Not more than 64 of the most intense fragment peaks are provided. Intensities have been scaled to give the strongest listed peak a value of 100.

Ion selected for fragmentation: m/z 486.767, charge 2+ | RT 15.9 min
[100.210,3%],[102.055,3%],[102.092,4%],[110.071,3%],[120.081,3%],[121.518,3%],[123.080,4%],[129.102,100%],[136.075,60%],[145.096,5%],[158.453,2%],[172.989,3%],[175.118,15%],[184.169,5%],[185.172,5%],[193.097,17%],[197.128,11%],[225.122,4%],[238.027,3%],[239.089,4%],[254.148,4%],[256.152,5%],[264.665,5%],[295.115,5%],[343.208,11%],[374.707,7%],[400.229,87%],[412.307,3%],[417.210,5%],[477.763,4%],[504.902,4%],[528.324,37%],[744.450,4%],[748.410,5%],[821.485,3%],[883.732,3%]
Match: [Gln->pyro-Glu]-QLGYKGPAR (0.99)
Modified residues: cyclisation to pyroglutamate on the N-terminus
Elemental formula: C44H69N13O12
Monoisotopic mass: 971.5189 Da
Intensity explained: 57%
Bonds covered: 5 of 8
Species: Homo sapiens
Precursor neutral mass: 971.519 Da
Ion assignments:
400.229 y(4)
136.075 immonium Y
528.324 y(5)
175.118 y(1)
343.208 y(3)
197.128 a(2)
374.707 y(7)²⁺
264.665 y(5)²⁺
748.410 y(7)
256.152 y(5)-NH3²⁺
225.122 b(2)
254.148 a(3)
477.763 precursor-H2O²⁺

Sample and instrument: The specimen is from Homo sapiens. Sample conditions: material: ejaculated spermatozoa. Proteins were cut into peptides with trypsin. Fragmentation technique: HCD.